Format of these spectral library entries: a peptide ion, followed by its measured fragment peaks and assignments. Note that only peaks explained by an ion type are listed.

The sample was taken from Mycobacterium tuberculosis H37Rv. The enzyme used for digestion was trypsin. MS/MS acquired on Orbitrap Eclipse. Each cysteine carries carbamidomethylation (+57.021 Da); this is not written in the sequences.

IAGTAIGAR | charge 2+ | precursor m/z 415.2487
112.0861 ... 2 <imm. R-NH3>; 141.0656 ... 3 <GT-H2O internal>; 143.1176 ... 2 <IG-CO internal>; 157.1331 ... 40 <a2>; 158.0920 ... 10 <y1-NH3>; 159.0760 ... 3 <GT internal>
171.1124 ... 2 <IG internal>; 175.1187 ... 27 <y1>; 185.1283 ... 18 <b2>; 212.1029 ... 13 <AGT-H2O internal>; 229.1299 ... 4 <y2-NH3>; 230.1154 ... 3 <AGT internal>
242.1498 ... 4 <b3>; 246.1558 ... 3 <y2>; 286.1495 ... 10 <y3-NH3>; 301.1509 ... 5 <AGTA internal>; 303.1779 ... 13 <y3>; 314.1823 ... 5 <y7-H2O²⁺>
325.1873 ... 3 <b4-H2O>; 399.2362 ... 7 <y4-NH3>; 470.2754 ... 2 <y5-NH3>; 487.2998 ... 22 <y5>; 588.3478 ... 9 <y6>; 627.3591 ... 9 <y7-H2O>
645.3692 ... 100 <y7>; 698.3953 ... 11 <y8-H2O>; 716.4069 ... 86 <y8>
Conf.: 0.99

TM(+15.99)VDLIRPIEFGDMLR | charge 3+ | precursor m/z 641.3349
120.0805 ... 6 <imm. F>; 175.1185 ... 6 <y1>; 185.0919 ... 10 <b2-CH4SO>; 231.0795 ... 3 <b2-H2O>; 249.0901 ... 27 <b2>; 328.1852 ... 3 <VDL internal>
348.1588 ... 2 <b3>; 419.2440 ... 15 <y3>; 463.1905 ... 2 <b4>; 591.2939 ... 5 <y5>; 617.3242 ... 5 <y10²⁺>; 617.8275 ... 7 <y10²⁺ 13C>
620.0037 ... 16 <precursor-CH4SO³⁺>; 673.8677 ... 12 <y11²⁺>; 730.4080 ... 30 <y12²⁺>; 738.3619 ... 7 <y6>; 787.9209 ... 64 <y13²⁺>; 828.9473 ... 2 <y14-NH3²⁺>
837.4561 ... 100 <y14²⁺>; 878.9751 ... 4 <y15-CH4SO²⁺>; 879.4728 ... 7 <y15-CH4SO²⁺ 13C>; 910.9701 ... 5 <y15²⁺>; 1077.5364 ... 14 <y9>
Conf.: 0.99

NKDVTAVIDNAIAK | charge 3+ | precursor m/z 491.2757
129.1019 ... 29 <y1-H2O>; 130.0859 ... 17 <y1-NH3>; 147.1127 ... 36 <y1>; 201.1227 ... 14 <y2-NH3>; 218.1496 ... 17 <y2>; 301.1155 ... 25 <DNA internal>
331.2348 ... 12 <y3>; 358.1726 ... 16 <b3>; 414.1994 ... 36 <IDNA internal>; 457.2424 ... 18 <b4>; 516.3128 ... 30 <y5>; 540.2773 ... 18 <b5-H2O>
611.3167 ... 20 <b6-H2O>; 629.3268 ... 73 <b6>; 631.3416 ... 97 <y6>; 728.3921 ... 35 <b7>; 744.4283 ... 100 <y7>; 843.4922 ... 13 <y8>
Conf.: 0.99